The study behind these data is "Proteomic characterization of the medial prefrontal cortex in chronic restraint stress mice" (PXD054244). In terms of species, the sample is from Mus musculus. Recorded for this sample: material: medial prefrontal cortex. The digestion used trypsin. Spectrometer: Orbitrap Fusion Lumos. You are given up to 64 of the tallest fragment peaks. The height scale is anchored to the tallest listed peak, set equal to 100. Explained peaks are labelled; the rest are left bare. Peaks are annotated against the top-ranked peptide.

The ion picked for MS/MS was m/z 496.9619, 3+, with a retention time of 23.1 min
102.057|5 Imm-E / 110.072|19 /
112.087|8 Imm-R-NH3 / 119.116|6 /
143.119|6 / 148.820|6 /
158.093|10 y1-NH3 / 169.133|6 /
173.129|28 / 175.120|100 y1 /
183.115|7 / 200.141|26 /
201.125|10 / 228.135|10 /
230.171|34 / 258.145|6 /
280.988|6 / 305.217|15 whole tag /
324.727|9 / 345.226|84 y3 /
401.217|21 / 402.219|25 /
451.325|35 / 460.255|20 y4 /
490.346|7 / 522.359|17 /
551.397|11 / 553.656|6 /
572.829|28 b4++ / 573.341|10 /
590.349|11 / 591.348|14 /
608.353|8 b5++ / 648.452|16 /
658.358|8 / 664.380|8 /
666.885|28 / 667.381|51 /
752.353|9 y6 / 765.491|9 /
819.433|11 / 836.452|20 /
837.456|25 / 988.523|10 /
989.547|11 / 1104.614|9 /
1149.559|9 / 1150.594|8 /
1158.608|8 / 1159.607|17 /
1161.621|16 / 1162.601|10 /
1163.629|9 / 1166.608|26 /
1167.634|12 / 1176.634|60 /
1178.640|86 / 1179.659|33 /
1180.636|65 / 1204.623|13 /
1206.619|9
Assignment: [+304.2071]-K[+304.2071]YEDAVR
ID confidence: 0.98
Chemical formula: C54[13C]14H111N13[15N]4O19; Calculated monoisotopic mass: 1487.8593 Da; Mass error: +3.1 ppm; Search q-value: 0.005; Neutral mass: 1487.864 Da; Stretches of unproven order: Y2-E3